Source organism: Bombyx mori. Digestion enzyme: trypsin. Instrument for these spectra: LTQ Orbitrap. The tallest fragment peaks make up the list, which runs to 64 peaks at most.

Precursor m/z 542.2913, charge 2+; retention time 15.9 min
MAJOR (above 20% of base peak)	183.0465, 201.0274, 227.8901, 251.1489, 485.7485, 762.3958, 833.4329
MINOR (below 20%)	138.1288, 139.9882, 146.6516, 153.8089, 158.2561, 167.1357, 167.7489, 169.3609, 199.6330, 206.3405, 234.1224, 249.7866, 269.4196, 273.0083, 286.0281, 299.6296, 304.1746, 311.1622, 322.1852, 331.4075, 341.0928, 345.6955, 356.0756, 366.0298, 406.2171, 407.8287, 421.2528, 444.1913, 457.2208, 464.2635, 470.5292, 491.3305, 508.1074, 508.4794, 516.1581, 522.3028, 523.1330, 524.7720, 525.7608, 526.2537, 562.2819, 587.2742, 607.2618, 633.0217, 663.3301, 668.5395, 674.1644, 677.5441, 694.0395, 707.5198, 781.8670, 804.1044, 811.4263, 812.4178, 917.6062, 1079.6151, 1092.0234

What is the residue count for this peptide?
11 amino acid residues.

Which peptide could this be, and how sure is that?
IHAVTGTDAAK (0.99)

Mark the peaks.
b2 = 251.1489, b3-H2O = 304.1746, b3 = 322.1852, b4 = 421.2528, y10++ = 485.7485, b5 = 522.3028, y6 = 562.2819, y7 = 663.3301, y8 = 762.3958, y9 = 833.4329

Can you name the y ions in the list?
y6, y7, y8, y9 and y10.

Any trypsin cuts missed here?
Missed cleavages: none.

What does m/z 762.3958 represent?
The annotation at m/z 762.3958 is y8, which stands for the last 8 residues (VTGTDAAK), charge 1+.

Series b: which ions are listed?
b2, b3, b4 and b5.